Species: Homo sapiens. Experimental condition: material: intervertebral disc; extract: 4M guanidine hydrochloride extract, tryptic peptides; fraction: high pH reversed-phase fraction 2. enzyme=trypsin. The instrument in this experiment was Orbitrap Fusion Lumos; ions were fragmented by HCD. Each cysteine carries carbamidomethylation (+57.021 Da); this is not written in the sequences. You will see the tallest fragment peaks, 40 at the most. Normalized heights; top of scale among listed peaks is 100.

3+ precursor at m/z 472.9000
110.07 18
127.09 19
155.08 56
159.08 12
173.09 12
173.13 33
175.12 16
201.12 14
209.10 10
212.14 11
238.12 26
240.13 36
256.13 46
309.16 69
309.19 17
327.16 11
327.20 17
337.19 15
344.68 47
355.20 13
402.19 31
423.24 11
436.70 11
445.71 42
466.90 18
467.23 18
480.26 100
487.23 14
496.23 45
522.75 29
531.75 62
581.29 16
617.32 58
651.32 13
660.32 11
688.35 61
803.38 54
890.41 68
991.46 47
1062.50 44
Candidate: PGTVATSDAHGTFR
Certainty: almost certain, 99%
PTMs: none
Monoisotopic mass: 1415.6793 Da
Error: -0.8 ppm
Matched intensity: 94%
Bonds covered: 12 of 13
Species: Homo sapiens
Peptide ends: one end was not made by the enzyme
Fragment matches:
- 175.12: y1
- 423.24: y3
- 480.26: y4
- 617.32: y5
- 309.16: y5²⁺
- 688.35: y6
- 344.68: y6²⁺
- 803.38: y7
- 402.19: y7²⁺
- 890.41: y8
- 445.71: y8²⁺
- 991.46: y9
- 496.23: y9²⁺
- 1062.50: y10
- 531.75: y10²⁺
- 581.29: y11²⁺
- 660.32: y13²⁺
- 155.08: b2
- 256.13: b3
- 355.20: b4
- 436.70: y8-H2O²⁺
- 487.23: y9-H2O²⁺
- 522.75: y10-H2O²⁺
- 651.32: y13-H2O²⁺
- 238.12: b3-H2O
- 337.19: b4-H2O
- 127.09: a2
- 327.20: a4
- 466.90: precursor-H2O³⁺
- 159.08: int(GT)
- 173.09: int(AT)
- 173.13: int(TV-CO)
- 201.12: int(TV)
- 209.10: int(AH)
- 110.07: imm H
- 467.23: precursor-H2O³⁺ isotope